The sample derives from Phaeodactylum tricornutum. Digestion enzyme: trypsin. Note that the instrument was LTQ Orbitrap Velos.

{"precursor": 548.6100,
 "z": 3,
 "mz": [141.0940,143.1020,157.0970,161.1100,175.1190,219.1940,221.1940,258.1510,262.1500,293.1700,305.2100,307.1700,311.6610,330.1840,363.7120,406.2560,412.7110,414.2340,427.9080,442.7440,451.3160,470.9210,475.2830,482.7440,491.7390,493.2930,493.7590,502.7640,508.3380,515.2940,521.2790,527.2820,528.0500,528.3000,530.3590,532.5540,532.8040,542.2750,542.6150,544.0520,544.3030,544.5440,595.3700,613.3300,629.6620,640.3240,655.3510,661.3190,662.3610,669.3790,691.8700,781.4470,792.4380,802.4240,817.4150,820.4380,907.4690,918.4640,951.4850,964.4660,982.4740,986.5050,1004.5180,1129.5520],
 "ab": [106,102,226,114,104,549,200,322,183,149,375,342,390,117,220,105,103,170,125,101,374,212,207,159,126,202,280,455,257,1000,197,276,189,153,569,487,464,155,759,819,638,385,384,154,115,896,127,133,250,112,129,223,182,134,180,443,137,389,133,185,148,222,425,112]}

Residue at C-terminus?
Arginine (R)

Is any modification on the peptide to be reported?
Modified: yes (an iTRAQ 8-plex tag on the N-terminus and oxidation on M3).

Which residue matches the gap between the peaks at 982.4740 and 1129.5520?
gap=147.0780; residue=phenylalanine (F); residue mass=147.0684

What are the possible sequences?
#1 (itraq8)-TSM(ox)PSGTFPVSGR (confidence 90%)

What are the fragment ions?
175.1190 -> y1, 515.2940 -> y5, 258.1510 -> y5^2, 662.3610 -> y6, 820.4380 -> y8, 907.4690 -> y9, 1004.5180 -> y10, 502.7640 -> y10^2, 406.2560 -> b1, 493.2930 -> b2, 640.3240 -> b3, 982.4740 -> b7, 1129.5520 -> b8, 802.4240 -> y8-H2O, 986.5050 -> y10-H2O, 493.7590 -> y10-H2O^2, 475.2830 -> b2-H2O, 964.4660 -> b7-H2O, 527.2820 -> parent-CH4SO^3, 542.6150 -> parent-H2O^3